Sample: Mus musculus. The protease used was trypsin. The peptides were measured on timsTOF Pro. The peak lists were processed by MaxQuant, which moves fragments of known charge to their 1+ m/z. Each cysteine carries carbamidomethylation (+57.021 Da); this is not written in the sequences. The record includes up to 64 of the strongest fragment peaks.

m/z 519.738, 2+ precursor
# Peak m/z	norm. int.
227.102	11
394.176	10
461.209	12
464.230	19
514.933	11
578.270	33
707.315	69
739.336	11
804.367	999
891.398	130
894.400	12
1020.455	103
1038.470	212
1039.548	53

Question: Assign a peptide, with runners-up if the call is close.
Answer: FSPENMTGR 0.99

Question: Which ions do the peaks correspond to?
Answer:
y4: 464.230
y5 +N: 578.270
y6 +E: 707.315
y7 +P: 804.367
y8 +S: 891.398
y7-NH3++: 394.176
prec: 1038.470
PE internal: 227.102

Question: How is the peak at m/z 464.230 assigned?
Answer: At m/z 464.230 the ion is y4, which denotes the last 4 residues (MTGR), charge 1+.